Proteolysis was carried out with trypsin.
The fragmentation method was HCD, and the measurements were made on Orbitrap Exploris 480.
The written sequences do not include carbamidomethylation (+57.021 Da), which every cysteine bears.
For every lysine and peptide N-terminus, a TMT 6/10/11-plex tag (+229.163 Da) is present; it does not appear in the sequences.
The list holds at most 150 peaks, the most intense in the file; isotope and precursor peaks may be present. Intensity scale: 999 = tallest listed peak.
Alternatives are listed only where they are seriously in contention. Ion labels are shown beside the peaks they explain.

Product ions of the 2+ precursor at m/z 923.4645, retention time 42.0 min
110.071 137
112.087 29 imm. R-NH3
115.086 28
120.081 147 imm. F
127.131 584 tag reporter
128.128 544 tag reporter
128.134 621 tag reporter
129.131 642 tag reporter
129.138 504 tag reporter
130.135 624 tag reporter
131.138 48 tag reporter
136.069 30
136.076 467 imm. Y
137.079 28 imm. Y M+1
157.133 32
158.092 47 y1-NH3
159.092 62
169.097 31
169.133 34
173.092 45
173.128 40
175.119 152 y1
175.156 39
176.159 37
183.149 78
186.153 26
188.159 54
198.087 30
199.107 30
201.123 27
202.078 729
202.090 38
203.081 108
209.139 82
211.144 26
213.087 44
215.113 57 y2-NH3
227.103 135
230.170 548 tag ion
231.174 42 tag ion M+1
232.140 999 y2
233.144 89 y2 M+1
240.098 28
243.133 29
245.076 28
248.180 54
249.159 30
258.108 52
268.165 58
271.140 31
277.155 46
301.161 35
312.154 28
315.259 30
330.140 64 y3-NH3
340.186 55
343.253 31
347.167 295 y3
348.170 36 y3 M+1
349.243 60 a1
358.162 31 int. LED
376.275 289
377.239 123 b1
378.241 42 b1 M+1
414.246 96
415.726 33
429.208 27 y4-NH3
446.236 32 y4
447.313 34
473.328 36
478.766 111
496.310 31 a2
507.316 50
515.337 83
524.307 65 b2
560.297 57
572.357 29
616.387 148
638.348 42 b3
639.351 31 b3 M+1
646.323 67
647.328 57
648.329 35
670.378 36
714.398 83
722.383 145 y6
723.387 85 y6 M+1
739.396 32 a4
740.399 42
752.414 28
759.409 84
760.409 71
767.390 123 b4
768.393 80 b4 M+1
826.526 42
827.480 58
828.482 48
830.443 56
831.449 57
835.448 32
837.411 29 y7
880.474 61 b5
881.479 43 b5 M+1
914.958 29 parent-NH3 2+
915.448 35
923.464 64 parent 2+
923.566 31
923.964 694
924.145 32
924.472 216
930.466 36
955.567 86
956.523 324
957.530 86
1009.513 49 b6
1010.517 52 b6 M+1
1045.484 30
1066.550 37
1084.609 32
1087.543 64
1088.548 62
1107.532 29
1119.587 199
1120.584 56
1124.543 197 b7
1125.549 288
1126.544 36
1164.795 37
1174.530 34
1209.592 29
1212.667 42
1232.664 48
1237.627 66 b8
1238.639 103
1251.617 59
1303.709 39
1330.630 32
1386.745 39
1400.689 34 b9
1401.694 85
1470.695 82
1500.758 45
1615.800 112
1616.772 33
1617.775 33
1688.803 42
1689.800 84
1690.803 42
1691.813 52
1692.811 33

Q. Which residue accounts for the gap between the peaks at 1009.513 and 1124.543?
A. The gap comes to 115.030. The residue that fits is aspartate (D), residue mass 115.027.

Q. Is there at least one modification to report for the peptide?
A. Yes, as follows: deamidation on N11.

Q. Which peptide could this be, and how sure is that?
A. FFNELEDIYVN[Deamidated]GR [99%]

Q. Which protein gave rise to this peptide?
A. Nitronate monooxygenase (EU348_16515, A0A411DU54, Chryseobacterium indologenes), residues 240 to 252.